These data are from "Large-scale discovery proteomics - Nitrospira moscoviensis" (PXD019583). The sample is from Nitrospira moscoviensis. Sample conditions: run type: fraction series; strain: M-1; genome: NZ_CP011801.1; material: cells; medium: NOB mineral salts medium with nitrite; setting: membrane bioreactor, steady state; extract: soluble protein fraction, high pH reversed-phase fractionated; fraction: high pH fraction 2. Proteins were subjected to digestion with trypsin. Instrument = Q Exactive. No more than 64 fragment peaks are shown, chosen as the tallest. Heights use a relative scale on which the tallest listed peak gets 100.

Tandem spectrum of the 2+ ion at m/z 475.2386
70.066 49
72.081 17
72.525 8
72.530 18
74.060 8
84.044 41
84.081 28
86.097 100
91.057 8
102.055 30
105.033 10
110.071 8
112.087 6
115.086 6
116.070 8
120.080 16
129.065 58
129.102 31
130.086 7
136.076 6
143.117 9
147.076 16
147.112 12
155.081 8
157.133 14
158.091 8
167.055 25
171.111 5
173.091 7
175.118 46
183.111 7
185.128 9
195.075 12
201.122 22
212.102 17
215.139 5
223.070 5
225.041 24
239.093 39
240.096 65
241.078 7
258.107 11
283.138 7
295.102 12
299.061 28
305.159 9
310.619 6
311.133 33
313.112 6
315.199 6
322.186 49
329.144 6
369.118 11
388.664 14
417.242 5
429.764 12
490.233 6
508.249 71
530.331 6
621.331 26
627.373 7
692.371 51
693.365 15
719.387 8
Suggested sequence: EQALGEFR
Reliability: firm
Mods: none
Molecular formula: C41H64N12O14
Explained intensity: 50%
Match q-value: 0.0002
Protein match: Cell division protein FtsX (NITMOv2_3560, A0A0K2GH69)
Protein positions: 94-101
Species: Nitrospira moscoviensis
Observed mass: 948.463 Da
Order taken from the database: E1-Q2, G5-E6
What each peak is:
- y1, 175.118
- y2, 322.186
- y4, 508.249
- y5, 621.331
- y6, 692.371
- b2, 258.107
- b3, 329.144
- y1-NH3, 158.091
- y2-NH3, 305.159
- y4-H2O, 490.233
- b2-H2O, 240.096
- b2-NH3, 241.078
- b3-H2O, 311.133
- a1, 102.055
- int. LG-CO, 143.117
- int. AL-CO, 157.133
- int. LG, 171.111
- int. AL, 185.128
- Imm-E-H2O, 84.044
- Imm-L/I, 86.097
- Imm-R-NH3, 112.087
- Imm-F, 120.080